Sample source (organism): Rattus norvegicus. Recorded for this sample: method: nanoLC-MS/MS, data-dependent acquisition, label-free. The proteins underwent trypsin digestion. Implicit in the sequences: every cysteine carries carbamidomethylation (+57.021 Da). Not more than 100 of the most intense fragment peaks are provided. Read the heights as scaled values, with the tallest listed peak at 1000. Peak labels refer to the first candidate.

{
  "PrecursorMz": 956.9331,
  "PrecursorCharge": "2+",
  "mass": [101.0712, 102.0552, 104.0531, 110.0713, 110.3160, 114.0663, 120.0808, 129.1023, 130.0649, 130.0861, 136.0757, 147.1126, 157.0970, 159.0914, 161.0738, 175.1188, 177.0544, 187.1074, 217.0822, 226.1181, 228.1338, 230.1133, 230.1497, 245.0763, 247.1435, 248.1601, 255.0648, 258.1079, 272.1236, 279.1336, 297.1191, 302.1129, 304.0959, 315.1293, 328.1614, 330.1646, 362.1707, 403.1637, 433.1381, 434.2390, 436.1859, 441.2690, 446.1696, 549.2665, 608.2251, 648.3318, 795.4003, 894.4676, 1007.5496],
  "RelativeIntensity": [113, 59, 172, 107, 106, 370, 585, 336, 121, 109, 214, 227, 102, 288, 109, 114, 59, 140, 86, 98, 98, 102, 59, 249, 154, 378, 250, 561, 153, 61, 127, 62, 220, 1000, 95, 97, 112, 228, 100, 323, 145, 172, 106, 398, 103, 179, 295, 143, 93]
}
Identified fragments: 102.0552 is imm E | 104.0531 is imm M | 120.0808 is imm F | 129.1023 is y1-18 | 130.0861 is y1-17 | 147.1126 is y1 | 157.0970 is int. VG | 159.0914 is imm W | 217.0822 is int. ES | 230.1133 is a2 | 230.1497 is y2-18 | 245.0763 is int. DE | 247.1435 is int. VF | 248.1601 is y2 | 258.1079 is b2 | 297.1191 is b3-18 | 302.1129 is int. DW | 304.0959 is int. GMD | 315.1293 is b3 | 330.1646 is int. SEI | 362.1707 is int. FVD | 403.1637 is int. DWT | 433.1381 is int. GMDE | 434.2390 is y3 | 446.1696 is b4 | 549.2665 is y4 | 648.3318 is y5 | 795.4003 is y6 | 894.4676 is y7 | 1007.5496 is y8
Top candidate: (+43.01)-DVGMDESEIVFVDWTK, probable, 85% / something else, outside chance, 15%
Modifications: carbamylation on the N-terminus
Monoisotopic mass: 1911.8560 Da
Precursor mass error: -2.3 ppm
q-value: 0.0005
Source protein: Alpha-1-acid glycoprotein (Orm1, P02764)
Residues: 165-180
Protein's organism: Rattus norvegicus
Observed mass: 1911.852 Da